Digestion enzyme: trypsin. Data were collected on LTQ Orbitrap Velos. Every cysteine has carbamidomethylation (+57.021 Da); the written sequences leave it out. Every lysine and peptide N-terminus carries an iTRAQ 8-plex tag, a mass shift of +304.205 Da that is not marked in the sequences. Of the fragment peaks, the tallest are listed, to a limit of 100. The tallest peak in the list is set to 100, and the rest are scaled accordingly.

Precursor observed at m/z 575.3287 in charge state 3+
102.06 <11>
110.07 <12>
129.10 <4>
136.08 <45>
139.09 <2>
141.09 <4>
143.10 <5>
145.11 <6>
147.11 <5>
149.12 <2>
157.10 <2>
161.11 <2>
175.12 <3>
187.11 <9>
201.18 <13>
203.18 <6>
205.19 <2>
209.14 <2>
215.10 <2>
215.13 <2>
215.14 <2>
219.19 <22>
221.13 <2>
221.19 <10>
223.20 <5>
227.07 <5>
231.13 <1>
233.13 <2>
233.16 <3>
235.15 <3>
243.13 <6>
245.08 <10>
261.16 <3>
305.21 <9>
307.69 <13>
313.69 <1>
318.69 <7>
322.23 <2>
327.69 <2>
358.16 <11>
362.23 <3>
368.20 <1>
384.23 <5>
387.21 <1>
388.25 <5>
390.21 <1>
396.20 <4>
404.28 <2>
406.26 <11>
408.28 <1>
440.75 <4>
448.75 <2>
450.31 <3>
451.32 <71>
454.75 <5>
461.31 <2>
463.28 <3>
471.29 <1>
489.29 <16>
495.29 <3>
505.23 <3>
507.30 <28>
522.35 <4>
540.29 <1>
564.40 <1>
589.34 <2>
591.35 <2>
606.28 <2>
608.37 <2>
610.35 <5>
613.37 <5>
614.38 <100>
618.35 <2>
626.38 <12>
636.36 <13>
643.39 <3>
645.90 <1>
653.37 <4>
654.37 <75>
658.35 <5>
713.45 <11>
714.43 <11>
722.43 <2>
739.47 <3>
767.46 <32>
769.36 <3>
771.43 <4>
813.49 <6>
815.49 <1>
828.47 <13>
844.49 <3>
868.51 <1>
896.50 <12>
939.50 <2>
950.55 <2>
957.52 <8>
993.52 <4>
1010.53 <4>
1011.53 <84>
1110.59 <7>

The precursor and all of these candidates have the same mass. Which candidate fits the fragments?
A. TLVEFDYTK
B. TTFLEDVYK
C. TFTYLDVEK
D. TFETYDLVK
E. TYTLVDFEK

Answer: B

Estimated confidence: 0.99
Labelled peaks: 614.38 y2 | 1011.53 b6 | 654.37 b3 | 451.32 y1 | 136.08 Y immonium | 767.46 b4 | 507.30 b2 | 489.29 b2-H2O | 636.36 b3-H2O | 307.69 y2 2+ | 828.47 y4 | 896.50 b5 | 626.38 a3 | 358.16 int. LED | 406.26 b1 | 713.45 y3 | 102.06 E immonium | 245.08 int. ED | 187.11 int. DV-CO | 305.21 intact tag | 957.52 y5 | 1110.59 b7 | 243.13 int. LE | 227.07 int. ED-H2O | 993.52 b6-H2O | 739.47 a4 | 261.16 int. FL | 233.16 int. FL-CO | 939.50 y5-H2O | 215.14 int. LE-CO | 215.10 int. DV | 868.51 a5